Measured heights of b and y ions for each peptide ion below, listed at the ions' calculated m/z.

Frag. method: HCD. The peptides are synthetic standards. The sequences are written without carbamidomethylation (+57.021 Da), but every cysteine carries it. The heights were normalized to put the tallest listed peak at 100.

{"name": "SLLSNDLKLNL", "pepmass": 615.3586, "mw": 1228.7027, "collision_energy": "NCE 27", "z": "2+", "Mz": [132.102, 201.123, 246.145, 314.207, 359.229, 401.239, 458.759, 487.324, 492.790, 515.301, 549.811, 571.843, 600.408, 630.309, 715.435, 743.393, 829.478, 871.488, 916.510, 984.572, 1029.594, 1098.615], "ab": [7, 100, 13, 29, 4, 10, 5, 14, 5, 32, 4, 2, 15, 3, 15, 3, 31, 7, 93, 17, 48, 8], "label": ["y1", "b2", "y2", "b3", "y3", "b4", "y8^2", "y4", "b9^2", "y9^2", "b10^2", "y10^2", "y5", "b6", "y6", "b7", "y7", "b8", "y8", "b9", "y9", "b10"]}

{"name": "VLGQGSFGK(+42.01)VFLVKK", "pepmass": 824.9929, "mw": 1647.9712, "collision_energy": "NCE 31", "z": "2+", "Mz": [147.113, 213.160, 270.181, 275.208, 374.276, 487.360, 626.377, 634.429, 718.917, 733.497, 775.459, 903.603, 960.624, 1107.693, 1162.625, 1194.724, 1251.746, 1436.826], "ab": [31, 60, 10, 50, 17, 21, 10, 31, 72, 17, 34, 8, 45, 35, 7, 30, 100, 51], "label": ["y1", "b2", "b3", "y2", "y3", "y4", "y11^2", "y5", "y13^2", "y6", "y14^2", "y7", "y8", "y9", "b11", "y10", "y11", "y13"]}

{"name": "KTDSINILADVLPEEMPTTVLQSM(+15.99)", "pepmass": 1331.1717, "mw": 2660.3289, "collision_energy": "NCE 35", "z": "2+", "Mz": [166.053, 230.150, 253.085, 345.177, 381.144, 432.209, 494.228, 545.293, 593.296, 659.336, 694.344, 755.412, 772.420, 819.933, 885.504, 892.444, 956.541, 1023.485, 1071.568, 1084.561, 1170.636, 1283.721, 1378.623, 1491.707], "ab": [30, 2, 100, 6, 48, 2, 63, 17, 10, 17, 9, 10, 56, 10, 34, 72, 33, 12, 35, 2, 60, 95, 31, 3], "label": ["y1", "b2", "y2", "b3", "y3", "b4", "y4", "b5", "y5", "b6", "y6", "b14^2", "b7", "b15^2", "b8", "y8", "b9", "y9", "b10", "b20^2", "b11", "b12", "y12", "y13"]}

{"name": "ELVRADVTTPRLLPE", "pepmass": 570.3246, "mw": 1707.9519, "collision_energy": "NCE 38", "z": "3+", "Mz": [148.060, 243.134, 245.113, 358.197, 471.281, 498.303, 569.341, 619.846, 627.382, 676.388, 684.367, 724.435, 732.930, 733.920, 781.457, 783.436, 790.462, 825.483, 884.484, 926.531, 985.531], "ab": [6, 5, 100, 1, 2, 2, 2, 56, 1, 26, 35, 54, 28, 11, 5, 10, 2, 11, 3, 7, 5], "label": ["y1", "b2", "y2", "y3", "y4", "b4", "b5", "b11^2", "y5", "b12^2", "b6", "y6", "b13^2", "y13^2", "b14^2", "b7", "y14^2", "y7", "b8", "y8", "b9"]}

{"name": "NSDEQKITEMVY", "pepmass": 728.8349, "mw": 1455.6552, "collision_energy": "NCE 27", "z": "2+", "Mz": [182.081, 202.082, 281.150, 317.109, 412.190, 446.152, 458.722, 523.243, 574.210, 588.764, 638.298, 702.305, 815.389, 883.459, 916.437, 1011.518, 1045.480, 1176.520, 1255.588, 1275.589], "ab": [42, 19, 41, 4, 5, 8, 6, 57, 16, 22, 8, 7, 24, 5, 14, 3, 100, 95, 4, 13], "label": ["y1", "b2", "y2", "b3", "y3", "b4", "b8^2", "b9^2", "b5", "b10^2", "b11^2", "b6", "b7", "y7", "b8", "y8", "b9", "b10", "y10", "b11"]}

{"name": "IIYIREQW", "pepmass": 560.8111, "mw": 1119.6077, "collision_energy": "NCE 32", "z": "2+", "Mz": [205.097, 227.175, 390.239, 618.299, 731.383, 894.447, 916.525, 1007.531], "ab": [4, 13, 1, 7, 14, 100, 4, 13], "label": ["y1", "b2", "b3", "y4", "y5", "y6", "b7", "y7"]}

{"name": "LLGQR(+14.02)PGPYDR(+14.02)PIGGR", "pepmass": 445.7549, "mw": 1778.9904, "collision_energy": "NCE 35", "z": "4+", "Mz": [175.119, 227.175, 250.153, 289.162, 335.211, 400.216, 402.246, 499.299, 499.608, 518.615, 522.783, 551.294, 556.309, 599.820], "ab": [6, 4, 5, 7, 30, 2, 5, 32, 3, 100, 5, 11, 51, 54], "label": ["y1", "b2", "y5^2", "y3", "y6^2", "y11^3", "y4", "y5", "y13^3", "y14^3", "y9^2", "y10^2", "y15^3", "y11^2"]}

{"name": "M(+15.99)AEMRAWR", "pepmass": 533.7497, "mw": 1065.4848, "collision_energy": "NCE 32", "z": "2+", "Mz": [175.119, 219.080, 348.122, 360.192, 361.198, 424.713, 432.235, 460.232, 706.301, 892.380], "ab": [66, 15, 13, 100, 6, 7, 25, 14, 5, 11], "label": ["y1", "b2", "b3", "y5^2", "y2", "y6^2", "y3", "y7^2", "b6", "b7"]}

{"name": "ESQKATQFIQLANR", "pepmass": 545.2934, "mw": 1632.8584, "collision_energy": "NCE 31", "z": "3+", "Mz": [175.119, 217.082, 237.145, 289.162, 301.174, 357.716, 360.199, 387.193, 460.727, 473.283, 544.273, 601.342, 714.426, 773.379, 861.494, 920.447, 1033.531, 1161.637], "ab": [7, 2, 1, 6, 2, 2, 30, 3, 6, 49, 2, 100, 20, 15, 10, 16, 2, 1], "label": ["y1", "b2", "y4^2", "y2", "y5^2", "y6^2", "y3", "b7^2", "b8^2", "y4", "b5", "y5", "y6", "b7", "y7", "b8", "b9", "y10"]}

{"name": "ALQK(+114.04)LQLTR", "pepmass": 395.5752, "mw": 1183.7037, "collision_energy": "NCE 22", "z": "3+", "Mz": [175.119, 185.128, 195.129, 259.158, 276.167, 278.166, 313.187, 315.700, 334.708, 389.251, 398.737, 436.769, 500.799, 517.309, 555.325, 557.341, 630.393, 668.409, 796.468, 872.531], "ab": [11, 42, 2, 5, 32, 9, 13, 4, 9, 100, 6, 27, 56, 91, 19, 17, 24, 12, 5, 2], "label": ["y1", "b2", "y3^2", "y4^2", "y2", "b4^2", "b3", "y5^2", "b5^2", "y3", "b6^2", "y6^2", "y7^2", "y4", "b4", "y8^2", "y5", "b5", "b6", "y6"]}